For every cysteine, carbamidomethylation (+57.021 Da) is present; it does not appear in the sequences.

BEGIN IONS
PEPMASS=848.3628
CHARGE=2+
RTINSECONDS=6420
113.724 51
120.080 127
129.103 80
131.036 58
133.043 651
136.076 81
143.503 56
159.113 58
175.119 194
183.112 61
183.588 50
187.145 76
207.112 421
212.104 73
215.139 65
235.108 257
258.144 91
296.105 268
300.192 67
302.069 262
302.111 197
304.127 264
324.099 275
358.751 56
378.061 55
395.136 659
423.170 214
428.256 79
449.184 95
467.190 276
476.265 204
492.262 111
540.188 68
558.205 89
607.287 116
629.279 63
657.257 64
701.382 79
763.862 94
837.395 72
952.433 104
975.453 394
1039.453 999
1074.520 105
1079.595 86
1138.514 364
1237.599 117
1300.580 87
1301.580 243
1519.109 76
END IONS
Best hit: SFCYVSDMVDGLM[+15.9949]R
Estimated probability: 70%
Lower-ranked matches: SFCYVSDM[+15.9949]VDGLMR (prob. 25%)
These differ only in where the modification sits.
Protein match: UDP-glucuronic acid decarboxylase 5 (UXS5, Q9SN95) | Position in protein: 239-252 | Species: Arabidopsis thaliana
Fragment annotation (top candidate): 1039.45 -> y9+, 395.14 -> b3+, 133.04 -> immonium C(cam), 207.11 -> a2+, 975.45 -> y9-CH4SO+, 1138.51 -> y10+, 324.10 -> CY internal, 296.11 -> CY-CO internal, 235.11 -> b2+, 1301.58 -> y11+, 423.17 -> CYV internal, 175.12 -> y1+, 120.08 -> immonium F, 607.29 -> y5+, 492.26 -> y4+, 1074.52 -> y10-CH4SO+, 952.43 -> y8+, 558.21 -> b4+, 136.08 -> immonium Y, 837.40 -> y7+, 540.19 -> b4-H2O+, 657.26 -> b5+, 629.28 -> a5+

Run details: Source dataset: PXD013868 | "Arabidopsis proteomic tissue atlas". Origin (species): Arabidopsis thaliana. The protease used was trypsin. These are HCD spectra acquired on Q Exactive HF.